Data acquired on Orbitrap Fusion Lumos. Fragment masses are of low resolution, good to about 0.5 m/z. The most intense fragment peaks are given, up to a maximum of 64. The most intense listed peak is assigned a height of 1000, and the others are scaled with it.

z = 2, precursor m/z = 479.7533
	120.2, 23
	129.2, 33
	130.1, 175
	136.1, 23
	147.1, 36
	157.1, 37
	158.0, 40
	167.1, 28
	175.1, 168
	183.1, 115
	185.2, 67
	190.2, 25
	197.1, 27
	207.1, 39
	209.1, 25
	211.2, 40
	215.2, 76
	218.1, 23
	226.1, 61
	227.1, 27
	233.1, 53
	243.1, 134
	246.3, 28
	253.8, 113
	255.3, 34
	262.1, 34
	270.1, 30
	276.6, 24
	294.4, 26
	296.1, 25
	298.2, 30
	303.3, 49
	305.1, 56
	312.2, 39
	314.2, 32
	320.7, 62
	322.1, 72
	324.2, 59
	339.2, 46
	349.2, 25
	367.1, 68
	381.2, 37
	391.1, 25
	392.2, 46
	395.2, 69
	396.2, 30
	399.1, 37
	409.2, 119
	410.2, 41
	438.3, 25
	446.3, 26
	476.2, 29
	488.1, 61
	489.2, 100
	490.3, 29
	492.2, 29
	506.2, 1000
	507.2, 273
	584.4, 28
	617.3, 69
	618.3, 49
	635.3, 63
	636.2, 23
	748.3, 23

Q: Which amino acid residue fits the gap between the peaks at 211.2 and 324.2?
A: The interval measures 113.0 and matches leucine or isoleucine (L/I), residue mass 113.1.

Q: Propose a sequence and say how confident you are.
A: [-17.0265]-QVLEPSFR
Conf.: very strong

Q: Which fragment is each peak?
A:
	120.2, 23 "unassigned"
	129.2, 33 "unassigned"
	130.1, 175 "unassigned"
	136.1, 23 "unassigned"
	147.1, 36 "unassigned"
	157.1, 37 "y1-18"
	158.0, 40 "y1-17"
	167.1, 28 "unassigned"
	175.1, 168 "y1"
	183.1, 115 "a2"
	185.2, 67 "unassigned"
	190.2, 25 "unassigned"
	197.1, 27 "unassigned"
	207.1, 39 "unassigned"
	209.1, 25 "unassigned"
	211.2, 40 "b2"
	215.2, 76 "unassigned"
	218.1, 23 "unassigned"
	226.1, 61 "unassigned"
	227.1, 27 "unassigned"
	233.1, 53 "unassigned"
	243.1, 134 "unassigned"
	246.3, 28 "unassigned"
	253.8, 113 "y4(2+)"
	255.3, 34 "unassigned"
	262.1, 34 "unassigned"
	270.1, 30 "unassigned"
	276.6, 24 "unassigned"
	294.4, 26 "unassigned"
	296.1, 25 "a3"
	298.2, 30 "unassigned"
	303.3, 49 "unassigned"
	305.1, 56 "y2-17"
	312.2, 39 "unassigned"
	314.2, 32 "unassigned"
	320.7, 62 "unassigned"
	322.1, 72 "y2"
	324.2, 59 "b3"
	339.2, 46 "unassigned"
	349.2, 25 "unassigned"
	367.1, 68 "unassigned"
	381.2, 37 "unassigned"
	391.1, 25 "unassigned"
	392.2, 46 "y3-17"
	395.2, 69 "unassigned"
	396.2, 30 "unassigned"
	399.1, 37 "unassigned"
	409.2, 119 "y3"
	410.2, 41 "y3+i"
	438.3, 25 "unassigned"
	446.3, 26 "unassigned"
	476.2, 29 "unassigned"
	488.1, 61 "unassigned"
	489.2, 100 "y4-17"
	490.3, 29 "y4-17+i"
	492.2, 29 "unassigned"
	506.2, 1000 "y4"
	507.2, 273 "y4+i"
	584.4, 28 "unassigned"
	617.3, 69 "y5-18"
	618.3, 49 "unassigned"
	635.3, 63 "y5"
	636.2, 23 "y5+i"
	748.3, 23 "y6"

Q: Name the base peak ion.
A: What appears at m/z 506.2 is y4, namely the last 4 residues (PSFR), charge 1+.

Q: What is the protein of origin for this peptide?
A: Elongation factor 1-gamma (Eef1g, Q9D8N0), residues 174 to 181.